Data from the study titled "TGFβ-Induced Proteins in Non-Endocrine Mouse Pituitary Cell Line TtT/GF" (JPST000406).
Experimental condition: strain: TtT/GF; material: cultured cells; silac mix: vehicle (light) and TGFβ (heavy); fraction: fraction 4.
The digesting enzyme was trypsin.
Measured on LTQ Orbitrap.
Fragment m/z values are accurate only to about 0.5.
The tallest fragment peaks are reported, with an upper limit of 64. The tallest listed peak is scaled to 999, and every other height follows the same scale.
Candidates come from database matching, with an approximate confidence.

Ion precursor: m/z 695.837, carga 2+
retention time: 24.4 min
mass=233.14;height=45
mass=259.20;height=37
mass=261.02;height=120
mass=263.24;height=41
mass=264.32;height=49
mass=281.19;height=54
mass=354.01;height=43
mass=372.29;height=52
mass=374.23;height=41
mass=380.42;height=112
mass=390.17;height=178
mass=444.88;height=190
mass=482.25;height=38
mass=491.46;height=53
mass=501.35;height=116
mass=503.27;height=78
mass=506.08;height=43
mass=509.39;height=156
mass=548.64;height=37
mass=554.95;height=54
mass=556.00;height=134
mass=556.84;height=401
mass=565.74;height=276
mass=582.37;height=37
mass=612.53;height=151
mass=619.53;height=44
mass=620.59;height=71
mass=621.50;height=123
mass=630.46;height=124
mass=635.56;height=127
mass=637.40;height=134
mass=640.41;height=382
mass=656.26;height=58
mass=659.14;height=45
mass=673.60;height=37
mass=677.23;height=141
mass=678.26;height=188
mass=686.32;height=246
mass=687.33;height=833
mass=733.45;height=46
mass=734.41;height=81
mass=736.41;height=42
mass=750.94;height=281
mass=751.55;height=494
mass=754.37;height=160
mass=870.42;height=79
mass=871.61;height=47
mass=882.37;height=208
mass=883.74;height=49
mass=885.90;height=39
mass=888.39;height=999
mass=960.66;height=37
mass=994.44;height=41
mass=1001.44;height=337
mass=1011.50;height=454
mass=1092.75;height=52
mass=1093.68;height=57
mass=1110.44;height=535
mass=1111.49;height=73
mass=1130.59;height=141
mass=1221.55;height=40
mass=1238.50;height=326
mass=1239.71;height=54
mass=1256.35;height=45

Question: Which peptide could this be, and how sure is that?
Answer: MEELHNQEVQK[Label:13C(6)] - confident

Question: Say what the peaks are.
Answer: 233.14 a2 | 261.02 b2 | 263.24 y2-H2O | 264.32 y2-NH3 | 281.19 y2 | 372.29 b3-H2O | 380.42 y3 | 390.17 b3 | 444.88 y7^2+ | 501.35 y8^2+ | 503.27 b4 | 509.39 y4 | 556.00 b9^2+ | 556.84 y9-H2O^2+ | 565.74 y9^2+ | 621.50 y10-H2O^2+ | 630.46 y10^2+ | 637.40 y5 | 640.41 b5 | 687.33 parent-H2O^2+ | 733.45 y6-H2O | 734.41 y6-NH3 | 736.41 b6-H2O | 751.55 y6 | 754.37 b6 | 870.42 y7-H2O | 871.61 y7-H2O isotope | 882.37 b7 | 888.39 y7 | 994.44 b8-NH3 | 1001.44 y8 | 1011.50 b8 | 1110.44 b9 | 1111.49 b9 isotope | 1130.59 y9 | 1221.55 b10-NH3 | 1238.50 b10

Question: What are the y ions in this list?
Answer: y2, y3, y4, y5, y6, y7, y8, y9 and y10.

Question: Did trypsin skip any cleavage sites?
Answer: Missed cleavages: none.

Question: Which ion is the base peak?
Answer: The annotation at m/z 888.39 is y7, which stands for the last 7 residues (HNQEVQK), charge 1+.

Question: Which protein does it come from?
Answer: Non-POU domain-containing octamer-binding protein (Nono, Q99K48), residues 328 to 338.